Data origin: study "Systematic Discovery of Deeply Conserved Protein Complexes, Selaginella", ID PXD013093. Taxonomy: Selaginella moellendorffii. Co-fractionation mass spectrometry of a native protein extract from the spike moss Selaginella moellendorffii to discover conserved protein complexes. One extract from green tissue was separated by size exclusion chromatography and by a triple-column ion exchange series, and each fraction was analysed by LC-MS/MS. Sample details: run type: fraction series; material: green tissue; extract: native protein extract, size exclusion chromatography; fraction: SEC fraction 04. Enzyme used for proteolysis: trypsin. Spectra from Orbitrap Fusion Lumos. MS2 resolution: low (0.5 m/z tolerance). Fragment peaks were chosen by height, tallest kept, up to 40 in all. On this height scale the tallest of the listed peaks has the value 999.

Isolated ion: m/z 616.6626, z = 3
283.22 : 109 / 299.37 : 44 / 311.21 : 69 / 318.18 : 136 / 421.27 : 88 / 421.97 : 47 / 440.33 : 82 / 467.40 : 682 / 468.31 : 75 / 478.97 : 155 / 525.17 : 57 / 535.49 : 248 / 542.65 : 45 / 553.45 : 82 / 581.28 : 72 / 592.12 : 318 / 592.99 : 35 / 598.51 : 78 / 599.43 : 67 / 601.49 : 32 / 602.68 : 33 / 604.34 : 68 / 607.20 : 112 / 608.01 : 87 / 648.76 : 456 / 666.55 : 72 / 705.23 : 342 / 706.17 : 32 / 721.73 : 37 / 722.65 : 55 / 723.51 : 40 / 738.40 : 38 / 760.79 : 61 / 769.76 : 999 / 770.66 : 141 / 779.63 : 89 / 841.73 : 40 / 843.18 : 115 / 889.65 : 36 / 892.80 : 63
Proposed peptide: YFEIILIDPM[+15.9949]HTAIR - confident
Formula: C86H134N20O23S | Theoretical neutral mass: 1846.9651 Da | Cleavages seen: 9 of 14 | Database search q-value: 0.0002 | Neutral mass: 1846.966 Da
Labelled peaks: a2+ = 283.22, y5++ = 299.37, b2+ = 311.21, y7++ = 421.27, b3+ = 440.33, y8++ = 478.97, y9++ or b4-H2O+ = 535.49, b4+ = 553.45, y10++ = 592.12, y11++ = 648.76, b5+ = 666.55, y12++ = 705.23, y13++ = 769.76, b6+ = 779.63, y7+ = 841.73, y14++ = 843.18, b7+ = 892.80